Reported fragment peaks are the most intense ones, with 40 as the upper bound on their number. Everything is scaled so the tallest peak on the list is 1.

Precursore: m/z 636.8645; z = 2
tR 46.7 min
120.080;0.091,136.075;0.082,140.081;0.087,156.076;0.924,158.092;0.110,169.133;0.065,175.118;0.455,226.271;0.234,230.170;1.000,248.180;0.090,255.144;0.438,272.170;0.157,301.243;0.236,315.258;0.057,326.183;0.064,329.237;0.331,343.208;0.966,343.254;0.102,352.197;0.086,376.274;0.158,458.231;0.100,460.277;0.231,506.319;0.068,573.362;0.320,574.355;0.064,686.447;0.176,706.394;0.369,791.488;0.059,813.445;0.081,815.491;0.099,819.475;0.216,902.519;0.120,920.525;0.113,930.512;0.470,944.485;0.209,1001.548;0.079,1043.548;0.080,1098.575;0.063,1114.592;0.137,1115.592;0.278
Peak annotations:
175.12: y(1)
272.17: y(2)
343.21: y(3)
458.23: y(4)
813.45: y(7)
944.49: y(8)
329.24: b(1)
460.28: b(2)
573.36: b(3)
686.45: b(4)
815.49: b(5)
930.51: b(6)
1001.55: b(7)
158.09: y(1)-NH3
255.14: y(2)-NH3
326.18: y(3)-NH3
301.24: a(1)
902.52: a(6)
230.17: tag ion
Putative peptide: [TMT6plex]-VMLLEDAPR
ID confidence: 0.99
Modifications: a TMT 6/10/11-plex tag on the N-terminus
Precursor error: +2.7 ppm
Explained intensity: 62%
From protein: Bombesin receptor-activated protein C6orf89 (C6orf89, Q6UWU4)
Position in protein: 166-174
Measured neutral mass: 1271.714 Da

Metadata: The biological source of the sample is Homo sapiens. Conditions of this sample: strain: SaOS-2; material: osteosarcoma cells; tmt mix: MST4 overexpression and empty vector control, three replicates each. Digestion protease: trypsin. The fragmentation method was HCD, and the measurements were made on Orbitrap Fusion.